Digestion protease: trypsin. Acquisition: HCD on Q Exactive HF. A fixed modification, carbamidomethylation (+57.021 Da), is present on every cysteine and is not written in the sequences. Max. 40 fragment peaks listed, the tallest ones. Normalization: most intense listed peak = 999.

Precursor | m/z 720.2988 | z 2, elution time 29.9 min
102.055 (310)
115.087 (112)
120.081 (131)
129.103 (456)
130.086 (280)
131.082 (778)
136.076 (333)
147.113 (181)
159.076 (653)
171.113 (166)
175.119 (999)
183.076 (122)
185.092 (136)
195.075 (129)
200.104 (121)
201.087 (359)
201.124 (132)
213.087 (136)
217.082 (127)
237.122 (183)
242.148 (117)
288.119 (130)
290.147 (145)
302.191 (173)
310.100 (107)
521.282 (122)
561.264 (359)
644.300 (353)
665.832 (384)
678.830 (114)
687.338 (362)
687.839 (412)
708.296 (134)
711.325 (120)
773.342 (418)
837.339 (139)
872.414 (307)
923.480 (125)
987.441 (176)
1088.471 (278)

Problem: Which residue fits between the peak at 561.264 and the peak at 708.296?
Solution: Gap 147.032: methionine (M) with oxidation, residue mass 147.035.

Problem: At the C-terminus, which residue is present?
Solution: Arginine, i.e. R.

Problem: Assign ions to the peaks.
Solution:
y1 +R	175.119
y2 +D	290.147
y5 +AAE	561.264
y6 +M[Oxidation]	708.296
y7 +E	837.339
b2 +SA	159.076
b3 +E	288.119
y6-CH4SO	644.300
y7-CH4SO	773.342
y8-CH4SO	872.414
y9-CH4SO	987.441
a2	131.082
imm. E	102.055

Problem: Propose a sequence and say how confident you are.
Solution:
- SAETDVEM[Oxidation]AAEDR [very strong]

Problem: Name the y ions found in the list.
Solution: y1, y2, y5, y6 and y7.

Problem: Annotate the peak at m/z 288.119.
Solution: m/z 288.119 represents b3, namely the first 3 residues (SAE), charge 1+.